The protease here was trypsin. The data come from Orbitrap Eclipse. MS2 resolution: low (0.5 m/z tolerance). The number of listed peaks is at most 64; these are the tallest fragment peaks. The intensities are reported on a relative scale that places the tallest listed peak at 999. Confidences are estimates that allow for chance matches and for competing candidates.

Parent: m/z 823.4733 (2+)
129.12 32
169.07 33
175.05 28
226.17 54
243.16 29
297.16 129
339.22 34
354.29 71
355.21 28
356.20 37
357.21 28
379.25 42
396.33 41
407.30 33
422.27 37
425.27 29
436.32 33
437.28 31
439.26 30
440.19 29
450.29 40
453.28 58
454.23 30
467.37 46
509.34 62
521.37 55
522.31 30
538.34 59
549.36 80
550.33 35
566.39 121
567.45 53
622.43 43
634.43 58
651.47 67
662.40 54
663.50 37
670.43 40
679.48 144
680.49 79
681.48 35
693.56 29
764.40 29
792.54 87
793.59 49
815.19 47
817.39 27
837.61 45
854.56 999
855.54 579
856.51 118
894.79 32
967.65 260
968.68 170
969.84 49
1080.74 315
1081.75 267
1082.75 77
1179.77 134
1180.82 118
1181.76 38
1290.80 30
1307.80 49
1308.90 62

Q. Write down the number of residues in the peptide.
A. Number of residues: 17.

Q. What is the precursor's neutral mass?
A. Mass (neutral) 1644.932 Da, computed as (m/z − 1.00728) × 2.

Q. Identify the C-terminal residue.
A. R (arginine).

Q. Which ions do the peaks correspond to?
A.
- y1, 175.05
- y7, 670.43
- y8^2, 379.25
- y9, 854.56
- y10, 967.65
- y11, 1080.74
- y12, 1179.77
- y13, 1307.80
- b4, 339.22
- b5, 467.37
- b6, 566.39
- b7, 679.48
- b8, 792.54
- y4-H2O, 356.20
- y13-NH3, 1290.80
- b5-NH3, 450.29
- b6-NH3, 549.36
- b7-NH3, 662.40
- a5, 439.26
- a6, 538.34
- a7, 651.47
- b6-NH3 13C, 550.33
- b6 13C, 567.45
- b7 13C, 680.49
- b8 13C, 793.59
- y9 13C, 855.54
- y10 13C, 968.68
- y11 13C, 1081.75
- y12 13C, 1180.82

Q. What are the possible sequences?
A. IGPAQVLLPSPAQAAGR
How sure: high
Close rivals: n/a

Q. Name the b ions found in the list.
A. b4, b5, b6, b7 and b8.

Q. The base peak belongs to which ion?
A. The ion y9 accounts for m/z 854.56: the last 9 residues (PSPAQAAGR), charge 1+.

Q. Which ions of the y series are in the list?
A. y1, y7, y8, y9, y10, y11, y12 and y13.